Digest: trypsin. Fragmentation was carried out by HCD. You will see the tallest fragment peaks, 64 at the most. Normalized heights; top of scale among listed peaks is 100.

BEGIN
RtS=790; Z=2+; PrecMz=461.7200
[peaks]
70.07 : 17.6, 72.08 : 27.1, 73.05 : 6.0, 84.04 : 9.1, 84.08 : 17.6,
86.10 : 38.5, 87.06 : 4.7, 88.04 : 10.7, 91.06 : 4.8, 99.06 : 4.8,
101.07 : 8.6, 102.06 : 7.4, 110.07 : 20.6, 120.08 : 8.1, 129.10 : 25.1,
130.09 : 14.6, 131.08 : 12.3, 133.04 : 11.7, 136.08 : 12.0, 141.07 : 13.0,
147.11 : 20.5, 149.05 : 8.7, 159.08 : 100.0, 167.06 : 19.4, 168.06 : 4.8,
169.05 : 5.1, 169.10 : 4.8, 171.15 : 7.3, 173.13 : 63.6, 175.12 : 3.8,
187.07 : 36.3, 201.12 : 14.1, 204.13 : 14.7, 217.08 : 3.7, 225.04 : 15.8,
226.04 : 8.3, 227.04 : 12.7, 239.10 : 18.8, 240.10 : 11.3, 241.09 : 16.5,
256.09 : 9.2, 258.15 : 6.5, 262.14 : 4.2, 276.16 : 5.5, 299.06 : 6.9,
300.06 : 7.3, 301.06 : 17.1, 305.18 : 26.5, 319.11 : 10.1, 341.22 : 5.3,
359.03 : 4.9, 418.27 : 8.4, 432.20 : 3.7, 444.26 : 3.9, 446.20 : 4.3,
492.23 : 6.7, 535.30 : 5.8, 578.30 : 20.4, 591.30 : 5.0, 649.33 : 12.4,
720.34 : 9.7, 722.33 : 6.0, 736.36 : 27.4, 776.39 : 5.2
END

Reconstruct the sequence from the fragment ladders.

The uncharged mass of the precursor at m/z 461.7200 (2+) is 921.425 Da.

y series, C-terminal residue first, counted from water plus a proton (19.018):
y1 147.11: +128.09 = K
y2 204.13: +57.02 = G
y3 305.18: +101.05 = T
y4 418.27: +113.09 = L/I
y5 578.30: +160.03 = C(+57.02)
y6 649.33: +71.03 = A
y7 736.36: +87.03 = S
The last y ion falls 186.07 short of MH+, which corresponds to a gap that fits W, or A + D, or E + G (order open)

Reading, N- to C-terminus: <gap 186.07>SAC(cam)LTGK (unresolved stretches are given as masses). L = Leu or Ile.

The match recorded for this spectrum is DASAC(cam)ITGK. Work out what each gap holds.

186.07: DA, 186.064 by calculation
The peptide's calculated mass is 921.423 Da.

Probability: 0.99
Ion assignments: 84.08 [imm(K-NH3)], 86.10 [imm(L/I)], 88.04 [a1], 129.10 [y1-H2O], 130.09 [y1-NH3], 133.04 [imm(C(cam))], 147.11 [y1], 159.08 [a2], 187.07 [b2], 201.12 [y4-NH3^2], 204.13 [y2], 256.09 [b3-H2O], 305.18 [y3], 319.11 [int. SAC(cam)], 418.27 [y4], 578.30 [y5], 649.33 [y6], 736.36 [y7]